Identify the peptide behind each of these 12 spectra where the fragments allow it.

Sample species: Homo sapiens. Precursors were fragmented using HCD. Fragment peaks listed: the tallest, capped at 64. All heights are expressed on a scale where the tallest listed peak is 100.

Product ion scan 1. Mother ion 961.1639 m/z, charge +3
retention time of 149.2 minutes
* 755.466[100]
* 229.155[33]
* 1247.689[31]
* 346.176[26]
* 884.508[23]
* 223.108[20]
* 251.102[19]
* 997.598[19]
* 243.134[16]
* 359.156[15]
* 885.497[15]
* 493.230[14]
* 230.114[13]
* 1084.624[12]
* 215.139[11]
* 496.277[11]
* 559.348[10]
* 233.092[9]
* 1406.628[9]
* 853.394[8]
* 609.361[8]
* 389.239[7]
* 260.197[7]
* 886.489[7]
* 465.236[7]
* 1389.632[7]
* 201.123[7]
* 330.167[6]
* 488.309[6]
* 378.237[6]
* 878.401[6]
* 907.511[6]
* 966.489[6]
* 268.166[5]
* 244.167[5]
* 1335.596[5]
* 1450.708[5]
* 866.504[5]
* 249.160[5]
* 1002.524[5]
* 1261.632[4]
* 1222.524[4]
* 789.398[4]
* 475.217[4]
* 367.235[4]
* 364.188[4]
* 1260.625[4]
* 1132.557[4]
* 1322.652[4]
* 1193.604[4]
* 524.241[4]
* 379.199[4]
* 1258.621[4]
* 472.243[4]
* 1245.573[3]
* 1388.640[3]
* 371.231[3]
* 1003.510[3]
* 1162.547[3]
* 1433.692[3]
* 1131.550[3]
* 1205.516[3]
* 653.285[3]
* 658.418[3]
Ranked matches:
  MSHLGRPDGVPM(+15.99)PDKYSLEPVAVELK (prob. 55%)
  M(+15.99)SHLGRPDGVPMPDKYSLEPVAVELK (prob. 35%)
Localization is not certain.
Fragment matches (best match): 260.197 -> y2, 268.166 -> int(PVA), 330.167 -> int(SLE), 346.176 -> int(YSL-H2O), 364.188 -> int(YSL), 367.235 -> int(PVAV), 371.231 -> y3-H2O, 378.237 -> y7 2+, 379.199 -> int(KYS), 389.239 -> y3, 488.309 -> y4, 493.230 -> int(YSLE), 496.277 -> int(PVAVE), 559.348 -> y5, 609.361 -> int(PVAVEL), 658.418 -> y6, 755.466 -> y7, 866.504 -> y8-H2O, 884.508 -> y8, 997.598 -> y9, 1084.624 -> y10, 1247.689 -> y11

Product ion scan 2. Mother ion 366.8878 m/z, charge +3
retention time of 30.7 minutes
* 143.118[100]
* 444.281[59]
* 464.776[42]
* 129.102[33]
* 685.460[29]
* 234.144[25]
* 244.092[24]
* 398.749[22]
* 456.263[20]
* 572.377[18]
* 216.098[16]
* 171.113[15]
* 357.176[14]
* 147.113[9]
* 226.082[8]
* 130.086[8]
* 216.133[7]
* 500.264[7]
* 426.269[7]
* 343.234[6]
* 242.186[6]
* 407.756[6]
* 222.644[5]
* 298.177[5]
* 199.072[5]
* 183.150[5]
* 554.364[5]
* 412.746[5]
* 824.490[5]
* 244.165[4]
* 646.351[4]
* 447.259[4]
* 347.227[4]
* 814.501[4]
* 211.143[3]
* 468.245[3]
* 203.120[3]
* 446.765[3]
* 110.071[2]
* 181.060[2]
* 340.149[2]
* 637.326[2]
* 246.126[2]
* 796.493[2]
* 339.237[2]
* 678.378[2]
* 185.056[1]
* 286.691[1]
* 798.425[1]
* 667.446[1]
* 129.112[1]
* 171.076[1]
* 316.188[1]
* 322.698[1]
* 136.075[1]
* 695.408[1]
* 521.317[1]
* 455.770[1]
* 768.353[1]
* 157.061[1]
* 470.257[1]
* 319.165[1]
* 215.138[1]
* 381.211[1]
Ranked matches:
  GLNELKPISK (prob. 99%)
Modified residues: none
Formula: C49H87N13O15
Fragment matches: 129.102 -> y1-H2O, 130.086 -> y1-NH3, 143.118 -> a2, 147.113 -> y1, 171.113 -> b2, 183.150 -> int(PI-CO), 211.143 -> int(PI), 216.098 -> int(NE-CO), 216.133 -> y2-H2O, 222.644 -> y4 2+, 226.082 -> int(NE-H2O), 234.144 -> y2, 242.186 -> int(LK), 244.092 -> int(NE), 286.691 -> y5 2+, 298.177 -> int(PIS), 339.237 -> int(LKP), 343.234 -> y6 2+, 347.227 -> y3, 357.176 -> int(LNE), 398.749 -> y7-H2O 2+, 407.756 -> y7 2+, 426.269 -> y4-H2O, 444.281 -> y4, 455.770 -> y8-H2O 2+, 456.263 -> y8-NH3 2+, 464.776 -> y8 2+, 470.257 -> int(LNEL), 521.317 -> y9 2+, 554.364 -> y5-H2O, 572.377 -> y5, 667.446 -> y6-H2O, 685.460 -> y6, 796.493 -> y7-H2O, 814.501 -> y7

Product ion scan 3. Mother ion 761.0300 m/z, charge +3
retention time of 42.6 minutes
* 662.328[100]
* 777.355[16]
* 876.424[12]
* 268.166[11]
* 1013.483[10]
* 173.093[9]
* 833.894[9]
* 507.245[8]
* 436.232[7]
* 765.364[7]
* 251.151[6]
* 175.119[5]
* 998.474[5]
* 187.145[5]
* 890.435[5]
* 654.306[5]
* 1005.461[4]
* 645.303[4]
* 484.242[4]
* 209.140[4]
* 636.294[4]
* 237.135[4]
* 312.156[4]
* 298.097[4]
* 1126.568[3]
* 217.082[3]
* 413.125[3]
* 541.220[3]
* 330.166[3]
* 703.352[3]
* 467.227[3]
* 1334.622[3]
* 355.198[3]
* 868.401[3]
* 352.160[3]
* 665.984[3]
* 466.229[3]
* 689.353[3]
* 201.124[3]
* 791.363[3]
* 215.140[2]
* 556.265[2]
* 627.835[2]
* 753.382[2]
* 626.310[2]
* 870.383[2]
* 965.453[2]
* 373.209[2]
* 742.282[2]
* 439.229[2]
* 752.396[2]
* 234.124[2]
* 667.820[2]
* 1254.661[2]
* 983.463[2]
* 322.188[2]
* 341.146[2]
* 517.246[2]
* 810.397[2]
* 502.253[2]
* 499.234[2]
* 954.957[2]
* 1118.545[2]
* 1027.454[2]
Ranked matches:
  (+43.01)-Q(+0.98)LSELHC(+57.02)DKLHVDPENFR (prob. 55%)
  (+43.01)-QLSELHC(+57.02)DKLHVDPENFR as its M+1 isotope (prob. 45%)
The 1 Da shift has two readings: isotope or deamidation.
Fragment matches (best match): 175.119 -> y1, 201.124 -> int(LS), 209.140 -> int(HV-CO), 217.082 -> int(SE), 237.135 -> int(HV), 251.151 -> int(LH), 298.097 -> int(HC(+57.02)), 312.156 -> int(VDP), 322.188 -> y2, 330.166 -> int(LSE), 341.146 -> int(PEN), 352.160 -> int(HVD), 413.125 -> int(HC(+57.02)D), 436.232 -> y3, 467.227 -> int(SELH), 507.245 -> y8 2+, 517.246 -> int(C(+57.02)DKL), 541.220 -> int(HC(+57.02)DK), 627.835 -> y10 2+, 645.303 -> y5-NH3, 662.328 -> y5, 665.984 -> y16 3+, 765.364 -> y12 2+, 777.355 -> y6, 833.894 -> y13 2+, 876.424 -> y7, 890.435 -> y14 2+, 954.957 -> y15 2+, 998.474 -> y16 2+, 1013.483 -> y8, 1126.568 -> y9, 1254.661 -> y10

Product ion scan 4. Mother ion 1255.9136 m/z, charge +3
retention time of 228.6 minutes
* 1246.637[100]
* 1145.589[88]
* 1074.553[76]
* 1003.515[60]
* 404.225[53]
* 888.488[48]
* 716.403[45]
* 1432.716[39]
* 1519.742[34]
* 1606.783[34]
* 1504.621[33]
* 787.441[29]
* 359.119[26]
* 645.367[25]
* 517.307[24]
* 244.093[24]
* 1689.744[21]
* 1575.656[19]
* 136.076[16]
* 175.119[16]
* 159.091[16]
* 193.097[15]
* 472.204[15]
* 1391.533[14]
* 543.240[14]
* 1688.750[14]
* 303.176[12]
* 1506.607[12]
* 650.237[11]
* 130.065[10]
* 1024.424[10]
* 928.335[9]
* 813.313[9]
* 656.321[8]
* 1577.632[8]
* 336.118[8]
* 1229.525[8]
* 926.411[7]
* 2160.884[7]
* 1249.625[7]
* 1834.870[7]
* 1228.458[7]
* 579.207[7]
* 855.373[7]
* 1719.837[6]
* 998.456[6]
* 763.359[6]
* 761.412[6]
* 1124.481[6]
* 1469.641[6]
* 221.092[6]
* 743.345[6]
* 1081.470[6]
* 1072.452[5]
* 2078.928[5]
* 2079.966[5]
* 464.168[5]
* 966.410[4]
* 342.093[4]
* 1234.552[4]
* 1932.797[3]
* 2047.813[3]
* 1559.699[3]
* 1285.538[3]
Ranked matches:
  GYDQDAYDGKDYIALNEDLSSWTAADTAAQITQR (prob. 99%)
Modified residues: none
Formula: C162H241N43O61
Fragment matches: 136.076 -> immonium Y, 159.091 -> immonium W, 175.119 -> y1, 193.097 -> a2, 221.092 -> b2, 244.093 -> int(DQ), 303.176 -> y2, 336.118 -> b3, 359.119 -> int(DQD), 404.225 -> y3, 472.204 -> int(LNED), 517.307 -> y4, 579.207 -> b5, 645.367 -> y5, 650.237 -> b6, 716.403 -> y6, 787.441 -> y7, 813.313 -> b7, 888.488 -> y8, 928.335 -> b8, 966.410 -> b17 2+, 1003.515 -> y9, 1074.553 -> y10, 1145.589 -> y11, 1228.458 -> b11, 1246.637 -> y12, 1391.533 -> b12, 1432.716 -> y13, 1504.621 -> b13, 1519.742 -> y14, 1575.656 -> b14, 1606.783 -> y15, 1688.750 -> b15, 1689.744 -> b15 isotope, 1834.870 -> y17

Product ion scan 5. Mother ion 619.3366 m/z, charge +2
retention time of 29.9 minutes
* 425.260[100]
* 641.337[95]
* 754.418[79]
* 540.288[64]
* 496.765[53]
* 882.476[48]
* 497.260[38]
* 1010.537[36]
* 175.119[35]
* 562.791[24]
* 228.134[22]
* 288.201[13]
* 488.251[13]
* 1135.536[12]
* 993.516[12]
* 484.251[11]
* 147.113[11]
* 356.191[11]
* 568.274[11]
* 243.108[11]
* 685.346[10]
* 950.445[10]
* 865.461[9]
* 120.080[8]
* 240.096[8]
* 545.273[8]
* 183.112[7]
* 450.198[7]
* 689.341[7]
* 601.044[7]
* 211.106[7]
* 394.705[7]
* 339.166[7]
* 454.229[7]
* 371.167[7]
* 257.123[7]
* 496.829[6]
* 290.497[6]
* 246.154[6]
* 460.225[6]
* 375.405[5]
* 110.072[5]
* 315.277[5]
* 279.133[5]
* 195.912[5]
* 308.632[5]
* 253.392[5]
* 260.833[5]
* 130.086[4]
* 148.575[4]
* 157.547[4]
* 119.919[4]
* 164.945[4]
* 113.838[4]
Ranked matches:
  LNQQLTN(+0.98)HIR (prob. 99%)
Modified residues: deamidation on N7
Formula: C52H88N18O17
Fragment matches: 110.072 -> immonium H, 175.119 -> y1, 211.106 -> b2-NH3, 228.134 -> b2, 243.108 -> int(NQ), 257.123 -> int(QQ), 288.201 -> y2, 339.166 -> b3-NH3, 356.191 -> b3, 371.167 -> int(NQQ), 425.260 -> y3, 484.251 -> b4, 496.765 -> y8-H2O 2+, 497.260 -> y8-NH3 2+, 540.288 -> y4, 562.791 -> y9 2+, 641.337 -> y5, 754.418 -> y6, 882.476 -> y7, 993.516 -> y8-NH3, 1010.537 -> y8

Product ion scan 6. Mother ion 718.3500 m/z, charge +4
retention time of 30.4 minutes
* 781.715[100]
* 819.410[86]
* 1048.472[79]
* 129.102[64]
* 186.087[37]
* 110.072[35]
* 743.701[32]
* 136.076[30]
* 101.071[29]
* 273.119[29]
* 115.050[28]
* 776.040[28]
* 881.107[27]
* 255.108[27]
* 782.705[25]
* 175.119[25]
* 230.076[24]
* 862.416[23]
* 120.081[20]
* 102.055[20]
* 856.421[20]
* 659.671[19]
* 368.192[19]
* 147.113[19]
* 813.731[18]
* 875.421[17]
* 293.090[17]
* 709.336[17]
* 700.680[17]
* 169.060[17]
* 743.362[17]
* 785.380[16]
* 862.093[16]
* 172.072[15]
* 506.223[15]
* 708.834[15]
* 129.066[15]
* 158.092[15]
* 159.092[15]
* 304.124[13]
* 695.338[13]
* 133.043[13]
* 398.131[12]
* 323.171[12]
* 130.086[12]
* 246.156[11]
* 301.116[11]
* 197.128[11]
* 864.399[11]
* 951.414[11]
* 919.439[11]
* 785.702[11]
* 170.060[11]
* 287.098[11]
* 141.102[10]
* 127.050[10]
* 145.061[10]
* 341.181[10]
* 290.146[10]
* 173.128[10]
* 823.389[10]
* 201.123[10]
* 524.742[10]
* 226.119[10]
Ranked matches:
  GGDGQINEQVEKLRRPEGASNESERD (prob. 90%)
Modified residues: none
Formula: C114H188N40O47
Fragment matches: 101.071 -> immonium Q, 102.055 -> immonium E, 115.050 -> b2, 230.076 -> b3, 273.119 -> y2-NH3, 287.098 -> b4, 290.146 -> y2, 301.116 -> int(DGQ), 398.131 -> b5-NH3, 506.223 -> y4, 700.680 -> y18 3+, 743.701 -> y19 3+, 781.715 -> y20 3+, 819.410 -> y21 3+, 862.093 -> y22 3+, 881.107 -> y23 3+, 919.439 -> y24 3+

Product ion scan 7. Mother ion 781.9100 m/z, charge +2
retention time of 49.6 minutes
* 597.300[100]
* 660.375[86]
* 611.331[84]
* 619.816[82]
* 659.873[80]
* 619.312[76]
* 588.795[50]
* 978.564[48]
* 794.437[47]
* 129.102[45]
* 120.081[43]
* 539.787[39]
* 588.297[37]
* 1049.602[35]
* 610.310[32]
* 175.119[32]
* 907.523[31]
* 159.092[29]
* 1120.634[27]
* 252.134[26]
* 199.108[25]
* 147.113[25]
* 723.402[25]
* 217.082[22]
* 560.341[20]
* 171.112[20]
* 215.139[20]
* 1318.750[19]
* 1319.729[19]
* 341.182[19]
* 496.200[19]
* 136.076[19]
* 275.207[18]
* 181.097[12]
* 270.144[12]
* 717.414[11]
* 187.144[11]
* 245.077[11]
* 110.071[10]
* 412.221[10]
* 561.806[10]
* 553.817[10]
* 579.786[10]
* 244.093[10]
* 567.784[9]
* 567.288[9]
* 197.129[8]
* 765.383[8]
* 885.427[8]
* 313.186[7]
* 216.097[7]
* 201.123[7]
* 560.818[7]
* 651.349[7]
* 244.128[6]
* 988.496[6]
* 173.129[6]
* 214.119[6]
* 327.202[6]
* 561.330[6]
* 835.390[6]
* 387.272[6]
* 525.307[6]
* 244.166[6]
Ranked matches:
  N(+0.98)EPTAAAIAYGLDKK (prob. 95%)
Modified residues: deamidation on N1
Formula: C69H111N17O24
Fragment matches: 129.102 -> y1-H2O, 136.076 -> immonium Y, 147.113 -> y1, 214.119 -> int(AAA), 217.082 -> a2, 244.128 -> int(TAA), 245.077 -> b2, 252.134 -> int(PTA-H2O), 270.144 -> int(PTA), 275.207 -> y2, 327.202 -> int(AAAI), 341.182 -> int(PTAA), 412.221 -> int(PTAAA), 496.200 -> b5-H2O, 525.307 -> y10 2+, 560.341 -> y5, 560.818 -> y11 2+, 651.349 -> y13-NH3 2+, 659.873 -> y13 2+, 660.375 -> y13 2+ isotope, 723.402 -> y6, 794.437 -> y7, 907.523 -> y8, 978.564 -> y9, 1049.602 -> y10, 1120.634 -> y11, 1318.750 -> y13

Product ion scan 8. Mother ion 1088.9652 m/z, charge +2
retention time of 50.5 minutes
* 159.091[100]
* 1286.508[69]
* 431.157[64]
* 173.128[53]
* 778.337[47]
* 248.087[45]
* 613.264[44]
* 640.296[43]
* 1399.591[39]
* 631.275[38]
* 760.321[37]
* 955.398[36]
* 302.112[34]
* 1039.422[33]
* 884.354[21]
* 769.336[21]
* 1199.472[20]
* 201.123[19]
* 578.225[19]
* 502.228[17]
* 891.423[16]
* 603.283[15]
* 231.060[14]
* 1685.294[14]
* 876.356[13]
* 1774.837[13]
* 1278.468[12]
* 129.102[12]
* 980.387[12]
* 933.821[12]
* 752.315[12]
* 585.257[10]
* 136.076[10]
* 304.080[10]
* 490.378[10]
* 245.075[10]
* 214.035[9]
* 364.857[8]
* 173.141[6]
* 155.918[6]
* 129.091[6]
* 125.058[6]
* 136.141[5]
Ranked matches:
  SIWDEFISDEADEKTYND (prob. 99%)
Modified residues: none
Formula: C95H133N21O38
Fragment matches: 136.076 -> immonium Y, 159.091 -> immonium W, 173.128 -> a2, 201.123 -> b2, 231.060 -> y2-NH3, 245.075 -> int(DE), 248.087 -> y2, 302.112 -> int(WD), 431.157 -> int(WDE), 502.228 -> b4, 578.225 -> int(WDEF), 613.264 -> b5-H2O, 631.275 -> b5, 640.296 -> y5, 752.315 -> y6-NH3, 760.321 -> b6-H2O, 769.336 -> y6, 778.337 -> b6, 884.354 -> y7, 891.423 -> b7, 955.398 -> y8, 980.387 -> y16-NH3 2+, 1199.472 -> y10, 1286.508 -> y11, 1399.591 -> y12

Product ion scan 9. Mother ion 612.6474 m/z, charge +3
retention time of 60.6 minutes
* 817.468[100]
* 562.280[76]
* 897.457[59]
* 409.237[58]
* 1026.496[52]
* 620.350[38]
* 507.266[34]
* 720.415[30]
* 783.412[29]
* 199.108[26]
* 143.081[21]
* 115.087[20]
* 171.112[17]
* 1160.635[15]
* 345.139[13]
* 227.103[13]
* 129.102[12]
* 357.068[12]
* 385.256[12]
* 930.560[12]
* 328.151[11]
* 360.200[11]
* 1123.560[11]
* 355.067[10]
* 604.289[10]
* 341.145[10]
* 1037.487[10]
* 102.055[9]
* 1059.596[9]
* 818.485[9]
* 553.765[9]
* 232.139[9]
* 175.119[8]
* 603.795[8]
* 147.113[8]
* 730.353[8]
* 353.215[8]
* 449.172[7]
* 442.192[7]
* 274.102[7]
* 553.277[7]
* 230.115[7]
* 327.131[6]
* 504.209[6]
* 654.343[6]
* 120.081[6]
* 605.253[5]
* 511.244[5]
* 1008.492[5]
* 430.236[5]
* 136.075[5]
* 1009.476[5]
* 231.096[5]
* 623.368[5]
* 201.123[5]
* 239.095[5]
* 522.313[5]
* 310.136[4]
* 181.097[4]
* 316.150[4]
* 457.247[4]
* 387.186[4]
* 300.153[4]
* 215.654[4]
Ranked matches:
  VVQ(+0.98)GRATPENYLFQGR (prob. 60%)
  VVQGRATPENYLFQGR as its M+1 isotope (prob. 25%)
The 1 Da shift has two readings: isotope or deamidation.
Fragment matches (best match): 102.055 -> immonium E, 120.081 -> immonium F, 136.075 -> immonium Y, 171.112 -> int(TP-CO), 175.119 -> y1, 181.097 -> int(TP-H2O), 199.108 -> int(TP), 227.103 -> int(PE), 232.139 -> y2, 328.151 -> int(TPE), 341.145 -> int(PEN), 360.200 -> y3, 442.192 -> int(TPEN), 504.209 -> int(PENY), 507.266 -> y4, 553.277 -> y9-H2O 2+, 553.765 -> y9-NH3 2+, 562.280 -> y9 2+, 603.795 -> y10-H2O 2+, 604.289 -> y10-NH3 2+, 620.350 -> y5, 730.353 -> b13-NH3 2+, 783.412 -> y6, 897.457 -> y7, 1008.492 -> y8-H2O, 1009.476 -> y8-NH3, 1026.496 -> y8, 1123.560 -> y9
Likely co-fragmented peptide: AASDIAM(+15.99)TELPPTHPIR, 3+, precursor 612.65. Ions: 143.081 -> b2, 230.115 -> b3, 345.139 -> b4, 385.256 -> y3, 522.313 -> y4, 720.415 -> y6, 817.468 -> y7, 1059.596 -> y9, 1160.635 -> y10

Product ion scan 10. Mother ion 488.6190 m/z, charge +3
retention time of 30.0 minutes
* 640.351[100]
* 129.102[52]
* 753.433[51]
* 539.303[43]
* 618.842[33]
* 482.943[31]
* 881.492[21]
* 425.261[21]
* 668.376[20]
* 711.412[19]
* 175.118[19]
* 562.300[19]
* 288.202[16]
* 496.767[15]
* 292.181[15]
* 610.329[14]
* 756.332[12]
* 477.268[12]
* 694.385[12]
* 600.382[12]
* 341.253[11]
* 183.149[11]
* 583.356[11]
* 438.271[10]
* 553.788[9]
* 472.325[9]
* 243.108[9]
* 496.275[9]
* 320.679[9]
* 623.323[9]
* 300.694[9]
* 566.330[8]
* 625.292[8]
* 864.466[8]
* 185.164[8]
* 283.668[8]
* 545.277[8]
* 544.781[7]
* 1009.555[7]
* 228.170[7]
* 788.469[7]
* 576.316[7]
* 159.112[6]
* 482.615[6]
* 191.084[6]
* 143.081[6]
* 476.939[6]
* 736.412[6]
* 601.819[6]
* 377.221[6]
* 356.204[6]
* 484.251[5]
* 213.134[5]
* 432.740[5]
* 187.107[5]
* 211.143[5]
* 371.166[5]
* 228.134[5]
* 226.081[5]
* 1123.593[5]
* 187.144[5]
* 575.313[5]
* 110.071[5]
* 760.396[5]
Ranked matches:
  KVLNQQLTNHIR (prob. 99%)
Modified residues: none
Formula: C63H110N22O18
Fragment matches: 110.071 -> immonium H, 175.118 -> y1, 211.143 -> b2-NH3, 213.134 -> y3 2+, 228.134 -> int(LN), 228.170 -> b2, 243.108 -> int(NQ), 283.668 -> b5-NH3 2+, 288.202 -> y2, 292.181 -> b5 2+, 320.679 -> y5 2+, 341.253 -> b3, 371.166 -> int(NQQ), 377.221 -> y6 2+, 425.261 -> y3, 432.740 -> y7-NH3 2+, 438.271 -> b4-NH3, 482.615 -> precursor-H2O 3+, 482.943 -> precursor-NH3 3+, 484.251 -> int(LNQQ), 496.275 -> y8-H2O 2+, 496.767 -> y8-NH3 2+, 539.303 -> y4, 553.788 -> y9-NH3 2+, 562.300 -> y9 2+, 566.330 -> b5-NH3, 583.356 -> b5, 610.329 -> y10-NH3 2+, 618.842 -> y10 2+, 623.323 -> y5-NH3, 640.351 -> y5, 668.376 -> y11 2+, 694.385 -> b6-NH3, 711.412 -> b6, 736.412 -> y6-NH3, 753.433 -> y6, 864.466 -> y7-NH3, 881.492 -> y7, 1009.555 -> y8, 1123.593 -> y9

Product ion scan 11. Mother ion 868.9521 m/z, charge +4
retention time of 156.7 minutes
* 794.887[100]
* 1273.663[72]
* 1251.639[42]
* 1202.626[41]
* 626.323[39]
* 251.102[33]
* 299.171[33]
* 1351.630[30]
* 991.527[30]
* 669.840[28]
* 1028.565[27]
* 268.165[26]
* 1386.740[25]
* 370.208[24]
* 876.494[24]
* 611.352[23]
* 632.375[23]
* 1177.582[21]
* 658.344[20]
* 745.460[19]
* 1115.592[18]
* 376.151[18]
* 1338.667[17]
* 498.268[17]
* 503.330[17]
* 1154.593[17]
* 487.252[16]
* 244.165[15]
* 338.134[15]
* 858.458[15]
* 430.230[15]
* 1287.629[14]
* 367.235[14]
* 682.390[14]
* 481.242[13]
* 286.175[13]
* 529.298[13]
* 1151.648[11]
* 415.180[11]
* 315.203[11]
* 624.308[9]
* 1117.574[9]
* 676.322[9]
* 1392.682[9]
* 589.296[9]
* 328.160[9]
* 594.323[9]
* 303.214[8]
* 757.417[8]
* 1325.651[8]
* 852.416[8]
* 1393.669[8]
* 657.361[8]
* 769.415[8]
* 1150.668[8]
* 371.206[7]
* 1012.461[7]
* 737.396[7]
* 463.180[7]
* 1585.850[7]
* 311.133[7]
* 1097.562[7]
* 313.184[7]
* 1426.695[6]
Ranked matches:
  ERSVPHLQKVFDRYKSYSPYDMLESIRK as its M+1 isotope (prob. 90%)
Modified residues: none
Formula: C156H243N43O45S
Fragment matches: 303.214 -> y2, 338.134 -> int(SYS), 376.151 -> int(PYD), 463.180 -> int(SPYD), 503.330 -> y4, 529.298 -> b9-H2O 2+, 626.323 -> y10 2+, 632.375 -> y5, 669.840 -> y11 2+, 745.460 -> y6, 794.887 -> y13 2+, 876.494 -> y7, 991.527 -> y8, 1154.593 -> y9, 1251.639 -> y10, 1338.667 -> y11

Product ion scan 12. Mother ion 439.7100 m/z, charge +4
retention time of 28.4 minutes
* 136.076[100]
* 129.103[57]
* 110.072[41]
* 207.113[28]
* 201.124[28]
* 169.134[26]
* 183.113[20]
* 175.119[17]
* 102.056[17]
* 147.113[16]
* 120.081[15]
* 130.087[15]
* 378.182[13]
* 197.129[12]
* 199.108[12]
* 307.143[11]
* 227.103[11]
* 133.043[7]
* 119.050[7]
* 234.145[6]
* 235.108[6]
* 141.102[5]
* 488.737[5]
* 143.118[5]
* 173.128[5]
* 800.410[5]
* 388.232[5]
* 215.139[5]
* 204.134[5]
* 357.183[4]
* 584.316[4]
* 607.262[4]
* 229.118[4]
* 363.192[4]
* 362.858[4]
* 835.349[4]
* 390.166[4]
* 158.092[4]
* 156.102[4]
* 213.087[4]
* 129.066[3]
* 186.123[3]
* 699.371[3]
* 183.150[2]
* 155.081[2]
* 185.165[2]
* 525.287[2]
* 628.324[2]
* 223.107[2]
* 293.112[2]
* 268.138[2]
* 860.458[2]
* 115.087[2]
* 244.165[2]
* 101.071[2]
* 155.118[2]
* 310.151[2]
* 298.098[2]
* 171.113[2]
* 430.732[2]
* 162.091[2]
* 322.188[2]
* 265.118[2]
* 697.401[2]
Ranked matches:
  YAPVLDC(+57.02)HTAHIAC(+57.02)K (prob. 90%)
Modified residues: carbamidomethylation on C7 and carbamidomethylation on C14
Formula: C76H118N22O22S2
Fragment matches: 110.072 -> immonium H, 129.103 -> y1-H2O, 130.087 -> y1-NH3, 133.043 -> immonium C(cam), 136.076 -> immonium Y, 147.113 -> y1, 207.113 -> a2, 235.108 -> b2, 307.143 -> y2, 310.151 -> int(HTA), 322.188 -> int(AHI), 378.182 -> y3, 628.324 -> y5, 800.410 -> y7